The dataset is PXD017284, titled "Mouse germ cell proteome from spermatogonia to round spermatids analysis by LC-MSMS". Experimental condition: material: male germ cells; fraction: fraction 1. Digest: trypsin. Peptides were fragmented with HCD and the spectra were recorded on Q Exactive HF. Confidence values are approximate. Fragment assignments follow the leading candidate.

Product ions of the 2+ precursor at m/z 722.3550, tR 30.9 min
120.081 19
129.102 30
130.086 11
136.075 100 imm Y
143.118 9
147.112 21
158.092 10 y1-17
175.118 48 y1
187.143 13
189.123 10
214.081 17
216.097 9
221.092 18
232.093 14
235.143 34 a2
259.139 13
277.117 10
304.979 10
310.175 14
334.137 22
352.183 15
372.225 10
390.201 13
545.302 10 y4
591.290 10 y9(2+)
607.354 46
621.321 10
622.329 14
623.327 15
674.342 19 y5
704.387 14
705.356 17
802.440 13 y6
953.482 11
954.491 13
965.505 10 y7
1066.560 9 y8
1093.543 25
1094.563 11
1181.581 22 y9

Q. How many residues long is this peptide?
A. It has 11 residues.

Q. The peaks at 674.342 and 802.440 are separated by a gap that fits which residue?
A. Gap 128.098: lysine (K), residue mass 128.095.

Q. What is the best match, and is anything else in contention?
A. YVDTYKEELQR
Reliability: very strong
Other possibilities: none in contention

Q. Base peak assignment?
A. That peak, m/z 136.075, is imm Y: the immonium ion of tyrosine.